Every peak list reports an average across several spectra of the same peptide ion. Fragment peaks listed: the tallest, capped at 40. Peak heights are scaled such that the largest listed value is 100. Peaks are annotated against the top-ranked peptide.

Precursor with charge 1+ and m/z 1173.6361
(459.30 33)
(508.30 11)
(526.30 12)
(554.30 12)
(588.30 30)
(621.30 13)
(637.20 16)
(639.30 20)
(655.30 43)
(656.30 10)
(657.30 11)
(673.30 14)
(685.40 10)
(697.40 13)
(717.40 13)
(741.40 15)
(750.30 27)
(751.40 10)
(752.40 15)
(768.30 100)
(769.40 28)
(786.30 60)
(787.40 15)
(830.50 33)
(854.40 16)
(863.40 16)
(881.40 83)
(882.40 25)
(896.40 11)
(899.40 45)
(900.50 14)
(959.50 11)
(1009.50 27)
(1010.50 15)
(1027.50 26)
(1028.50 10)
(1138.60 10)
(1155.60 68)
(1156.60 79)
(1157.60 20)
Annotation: y4 (459.30), y5 (588.30), y6 (717.40), y7 (830.50), y8 (959.50), b7 (786.30), b8 (899.40), b9 (1027.50), b6-H2O (697.40), b7-H2O (768.30), b8-H2O (881.40), b9-H2O (1009.50), parent-H2O (1155.60), parent-NH3 (1156.60), b7-H2O isotope (769.40), b7 isotope (787.40), b8-H2O isotope (882.40), b8 isotope (900.50), b9-H2O isotope (1010.50), b9 isotope (1028.50)
Ranked matches:
1. LTELEEALQK (confident)
Mods: none
Calculated mass: 1172.6289 Da
Bonds covered: 8 of 9
Source protein: Keratin, type II cytoskeletal 5 (Krt5, Q6P6Q2)
Protein positions: 428-437

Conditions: Source organism: Rattus norvegicus. Which fragmentation method? CID. Fragment masses are of low resolution, good to about 0.5 m/z.